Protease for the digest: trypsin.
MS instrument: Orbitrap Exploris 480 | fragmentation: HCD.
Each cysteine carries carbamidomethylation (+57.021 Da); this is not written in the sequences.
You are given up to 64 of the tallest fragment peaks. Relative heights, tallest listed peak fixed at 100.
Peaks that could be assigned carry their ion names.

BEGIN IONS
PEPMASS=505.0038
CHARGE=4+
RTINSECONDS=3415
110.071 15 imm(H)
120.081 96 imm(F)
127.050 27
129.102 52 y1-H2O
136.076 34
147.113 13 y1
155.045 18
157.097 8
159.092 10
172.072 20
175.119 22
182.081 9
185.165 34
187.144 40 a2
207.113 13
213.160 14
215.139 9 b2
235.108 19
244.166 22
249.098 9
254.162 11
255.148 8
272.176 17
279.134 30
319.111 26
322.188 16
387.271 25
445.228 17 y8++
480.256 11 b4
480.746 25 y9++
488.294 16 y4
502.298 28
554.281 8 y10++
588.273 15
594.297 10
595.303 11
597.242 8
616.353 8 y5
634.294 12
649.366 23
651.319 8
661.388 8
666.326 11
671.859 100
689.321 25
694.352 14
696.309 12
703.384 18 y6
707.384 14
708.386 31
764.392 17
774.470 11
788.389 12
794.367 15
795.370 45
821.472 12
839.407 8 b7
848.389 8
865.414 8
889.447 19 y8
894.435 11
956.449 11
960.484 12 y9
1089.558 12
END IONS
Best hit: TLQHLMDAFAGESQANRK
Assignment confidence: 99%
Also possible: none
Mods: none
Calculated mass: 2015.9847 Da
Precursor mass error: +0.7 ppm
Backbone bonds with an ion: 10 of 17
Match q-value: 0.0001
Residues the ladder does not order: T1-L2, Q3-H4, L5-D7, G11-E12, A15-R17
Apparently also in the isolation window: GNPRPEVDFDLVR (3+, m/z 505.26): b2 172.07, y1 175.12, y3 387.27, y4 502.30, y5 649.37, b6 651.32, y6 764.39, b8 865.41, y9 1089.56